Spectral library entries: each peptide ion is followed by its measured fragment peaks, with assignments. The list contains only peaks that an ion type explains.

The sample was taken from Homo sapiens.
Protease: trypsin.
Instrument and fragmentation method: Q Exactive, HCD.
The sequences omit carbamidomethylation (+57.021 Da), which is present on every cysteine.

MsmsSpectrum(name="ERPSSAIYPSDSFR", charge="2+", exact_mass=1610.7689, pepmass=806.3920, data={120.08: (242, "imm. F"), 136.08: (317, "imm. Y"), 158.09: (154, "y1-NH3"), 175.12: (613, "y1"), 269.12: (997, "b2-NH3"), 286.15: (549, "b2"), 300.12: (129, "internal PSD"), 343.16: (201, "internal PSSA"), 409.22: (1000, "y3"), 708.33: (388, "y6"), 733.36: (132, "y13-NH3++"), 741.39: (220, "b7"), 741.87: (193, "y13++"), 797.39: (314, "precursor-H2O++"), 871.39: (254, "y7"), 904.45: (200, "b8"), 984.49: (124, "y8"), 1142.55: (110, "y10"), 1326.64: (566, "y12")})
Assignment confidence: 99%